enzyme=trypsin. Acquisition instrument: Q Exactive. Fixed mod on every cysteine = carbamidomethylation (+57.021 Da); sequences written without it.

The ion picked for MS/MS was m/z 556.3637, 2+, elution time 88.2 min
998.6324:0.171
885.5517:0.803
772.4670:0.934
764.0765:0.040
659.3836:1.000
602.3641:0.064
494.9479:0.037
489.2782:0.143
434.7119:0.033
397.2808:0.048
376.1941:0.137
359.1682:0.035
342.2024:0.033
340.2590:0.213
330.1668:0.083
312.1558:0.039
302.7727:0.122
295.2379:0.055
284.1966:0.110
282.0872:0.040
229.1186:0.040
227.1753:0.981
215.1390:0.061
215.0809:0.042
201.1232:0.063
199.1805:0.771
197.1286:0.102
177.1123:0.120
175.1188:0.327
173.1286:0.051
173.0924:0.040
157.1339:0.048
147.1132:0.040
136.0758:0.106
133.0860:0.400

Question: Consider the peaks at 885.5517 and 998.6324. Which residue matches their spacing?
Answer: The peaks are 113.0807 apart, matching leucine or isoleucine (L/I) with residue mass 113.0841.

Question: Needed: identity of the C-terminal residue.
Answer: Residue: arginine (R).

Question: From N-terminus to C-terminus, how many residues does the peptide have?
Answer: The peptide is 10 residues long.

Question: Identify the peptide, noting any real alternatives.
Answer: ILILGLLSNR (firm)

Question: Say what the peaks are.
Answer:
y6	659.3836
b2	227.1753
y7	772.4670
y8	885.5517
a2	199.1805
y1	175.1188
b3	340.2590
y9	998.6324
y4	489.2782
y3	376.1941
internal ILG	284.1966
y5	602.3641
internal LS	201.1232
internal LS-CO	173.1286
internal LILG	397.2808
y3-NH3	359.1682

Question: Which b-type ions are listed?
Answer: b2 and b3.

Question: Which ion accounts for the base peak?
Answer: The peak at m/z 659.3836 is assigned to y6, which represents the last 6 residues (GLLSNR), charge 1+.

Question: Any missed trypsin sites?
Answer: Count: 0.